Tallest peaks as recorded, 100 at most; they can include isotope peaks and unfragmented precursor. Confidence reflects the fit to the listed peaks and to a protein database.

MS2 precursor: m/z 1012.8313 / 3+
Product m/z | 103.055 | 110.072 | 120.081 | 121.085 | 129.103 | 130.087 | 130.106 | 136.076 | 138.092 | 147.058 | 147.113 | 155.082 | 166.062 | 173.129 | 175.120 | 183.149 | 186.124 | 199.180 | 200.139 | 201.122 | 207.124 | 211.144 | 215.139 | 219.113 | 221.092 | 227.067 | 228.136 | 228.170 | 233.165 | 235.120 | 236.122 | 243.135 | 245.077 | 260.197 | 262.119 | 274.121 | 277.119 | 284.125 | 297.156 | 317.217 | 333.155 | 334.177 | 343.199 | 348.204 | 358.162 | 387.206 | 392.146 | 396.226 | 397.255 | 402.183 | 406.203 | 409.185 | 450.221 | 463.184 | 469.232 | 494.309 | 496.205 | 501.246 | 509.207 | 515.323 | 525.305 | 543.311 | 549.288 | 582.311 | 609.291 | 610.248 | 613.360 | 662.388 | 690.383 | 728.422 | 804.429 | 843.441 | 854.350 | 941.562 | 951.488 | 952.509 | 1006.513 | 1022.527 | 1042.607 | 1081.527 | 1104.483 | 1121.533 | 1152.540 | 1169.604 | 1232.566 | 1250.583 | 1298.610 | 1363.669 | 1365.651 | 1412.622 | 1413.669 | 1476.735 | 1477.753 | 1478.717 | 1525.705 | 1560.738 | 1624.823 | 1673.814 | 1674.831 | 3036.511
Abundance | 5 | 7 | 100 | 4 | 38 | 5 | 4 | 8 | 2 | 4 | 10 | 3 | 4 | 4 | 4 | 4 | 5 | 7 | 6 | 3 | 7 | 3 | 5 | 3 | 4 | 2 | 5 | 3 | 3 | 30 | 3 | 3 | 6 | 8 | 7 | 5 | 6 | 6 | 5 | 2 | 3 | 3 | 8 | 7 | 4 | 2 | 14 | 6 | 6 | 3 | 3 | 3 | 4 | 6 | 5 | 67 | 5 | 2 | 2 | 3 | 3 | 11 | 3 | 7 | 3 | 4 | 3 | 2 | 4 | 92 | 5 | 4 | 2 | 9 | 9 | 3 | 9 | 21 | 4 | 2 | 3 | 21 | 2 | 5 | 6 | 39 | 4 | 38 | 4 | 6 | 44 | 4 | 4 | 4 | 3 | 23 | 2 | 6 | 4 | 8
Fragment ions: y_1 at 147.113, y_2 at 260.197, y_3 at 397.255, y_4 at 494.309, y_6 at 728.422, y_7 at 843.441, y_8 at 1006.513, y_9 at 1121.533, y_10 at 1250.583, y_11 at 1363.669, y_12 at 1476.735, b_2 at 228.170, b_3 at 343.199, b_5 at 543.311, b_6 at 690.383, b_7 at 804.429, b_8 at 951.488, b_9 at 1022.527, b_10 at 1169.604, b_12 at 1413.669, b_13 at 1560.738, b_14 at 1673.814, y_1-H2O at 129.103, y_1-NH3 at 130.087, y_10-H2O at 1232.566, b_2-NH3 at 211.144, b_5-H2O at 525.305, a_6 at 662.388, SI-CO internal at 173.129, SI internal at 201.122, PH-CO internal at 207.124, IE-CO internal at 215.139, FA internal at 219.113, ED-H2O internal at 227.067, PH internal at 235.120, IE internal at 243.135, ED internal at 245.077, FN internal at 262.119, FE internal at 277.119, NFA internal at 333.155, PHI internal at 348.204, IED internal at 358.162, FED internal at 392.146, FNF internal at 409.185, AFED internal at 463.184, PHPH internal at 469.232, PHPHI internal at 582.311, imm(H) at 110.072, imm(F) at 120.081, imm(Y) at 136.076, imm(F) isotope at 121.085, y_1-H2O isotope at 130.106, PH internal isotope at 236.122, b_14 isotope at 1674.831
Assignment: KVDSIFNFAFEDFIIEDYDPHPHIK
ID confidence: 99%
Mods: none | Chemical formula: C144H202N32O41 | Theoretical neutral mass: 3035.4705 Da | Mass error: +0.5 ppm | Backbone bonds with an ion: 20 of 24 | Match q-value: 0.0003 | Source protein: Thymidylate synthase 2 (thyA2, P11044) | Residues: 235-259 | Taxon: Bacillus subtilis | Measured neutral mass: 3035.472 Da | Residues the ladder does not order: K1-V2, S4-I5, E11-D12, P20-H21

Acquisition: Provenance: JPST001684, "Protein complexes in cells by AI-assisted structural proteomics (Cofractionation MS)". This one is from Bacillus subtilis subsp. subtilis str. 168. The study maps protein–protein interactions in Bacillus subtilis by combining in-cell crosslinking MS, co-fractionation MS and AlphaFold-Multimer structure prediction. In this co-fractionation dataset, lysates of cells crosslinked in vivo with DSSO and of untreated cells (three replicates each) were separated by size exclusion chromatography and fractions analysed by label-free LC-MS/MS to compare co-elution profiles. Experimental condition: strain: 168. The proteins had been digested by trypsin. For these measurements the instrument was Q Exactive.